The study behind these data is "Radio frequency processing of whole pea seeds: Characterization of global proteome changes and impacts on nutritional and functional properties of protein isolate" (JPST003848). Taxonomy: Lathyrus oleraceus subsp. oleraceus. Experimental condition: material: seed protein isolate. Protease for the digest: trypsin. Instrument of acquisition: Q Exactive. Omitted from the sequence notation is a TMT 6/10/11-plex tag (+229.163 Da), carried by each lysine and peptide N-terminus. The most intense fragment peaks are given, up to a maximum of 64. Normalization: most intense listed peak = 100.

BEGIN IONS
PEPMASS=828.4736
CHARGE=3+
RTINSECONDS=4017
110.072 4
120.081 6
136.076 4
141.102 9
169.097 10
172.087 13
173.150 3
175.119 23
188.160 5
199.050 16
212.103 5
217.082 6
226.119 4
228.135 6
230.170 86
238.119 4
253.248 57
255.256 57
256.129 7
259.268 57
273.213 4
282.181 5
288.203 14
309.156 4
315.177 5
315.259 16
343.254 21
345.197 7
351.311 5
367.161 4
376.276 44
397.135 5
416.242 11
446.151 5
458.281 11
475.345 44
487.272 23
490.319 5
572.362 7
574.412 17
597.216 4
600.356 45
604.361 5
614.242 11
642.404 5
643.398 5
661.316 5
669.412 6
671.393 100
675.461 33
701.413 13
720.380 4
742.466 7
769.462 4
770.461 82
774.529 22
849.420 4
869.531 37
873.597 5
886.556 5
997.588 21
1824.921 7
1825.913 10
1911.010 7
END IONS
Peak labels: y1 +K 376.28, y2 +V 475.35, y3 +V 574.41, y4 +T 675.46, y5 +V 774.53, y6 +V 873.60, b3 +GEA 487.27, b4 +L 600.36, b5 +A 671.39, b6 +V 770.46, b7 +V 869.53, b8 +Q 997.59, a4 572.36, a5 643.40, a6 742.47, internal-PA-CO 141.10, internal-PA 169.10, internal-SE 217.08, internal-QP 226.12, internal-VQ 228.14, internal-PAS-H2O 238.12, internal-PAS 256.13, internal-SEND 446.15, internal-PASEND 614.24, tag ion 230.17
Matches:
* GEALAVVQPASENDVVTVVK	99%
Modified residues: only the fixed ones
Molecular formula: C104[13C]8H189N25[15N]2O35
Bonds covered: 12 of 19
Neutral mass: 2482.399 Da